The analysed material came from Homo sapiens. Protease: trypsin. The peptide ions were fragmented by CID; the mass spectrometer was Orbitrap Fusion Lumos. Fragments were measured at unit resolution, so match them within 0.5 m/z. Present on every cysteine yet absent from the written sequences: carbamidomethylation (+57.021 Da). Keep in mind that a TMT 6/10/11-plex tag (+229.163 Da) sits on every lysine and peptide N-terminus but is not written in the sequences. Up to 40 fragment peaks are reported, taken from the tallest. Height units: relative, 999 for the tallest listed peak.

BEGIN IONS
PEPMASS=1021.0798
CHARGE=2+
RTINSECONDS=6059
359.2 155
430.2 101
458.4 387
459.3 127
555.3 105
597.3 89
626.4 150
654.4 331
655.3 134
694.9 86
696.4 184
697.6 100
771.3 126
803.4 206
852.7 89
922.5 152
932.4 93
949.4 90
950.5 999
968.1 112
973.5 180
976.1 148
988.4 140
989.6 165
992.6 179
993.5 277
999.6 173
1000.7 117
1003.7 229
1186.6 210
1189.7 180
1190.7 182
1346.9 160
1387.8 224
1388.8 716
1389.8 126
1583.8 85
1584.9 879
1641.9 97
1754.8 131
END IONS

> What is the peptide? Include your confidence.
EVPVPTPAPVEVPVPER - 0.99

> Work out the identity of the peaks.
359.2 (b1), 430.2 (a2), 458.4 (b2), 459.3 (b2 isotope), 555.3 (b3), 597.3 (y5), 626.4 (a4), 654.4 (b4), 655.3 (b4 isotope), 696.4 (y6), 697.6 (y6 isotope), 852.7 (b6), 949.4 (b7), 992.6 (a8), 1189.7 (y11), 1387.8 (y13), 1583.8 (y15)

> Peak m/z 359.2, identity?
The peak at m/z 359.2 is b1: the first residue (E), charge 1+.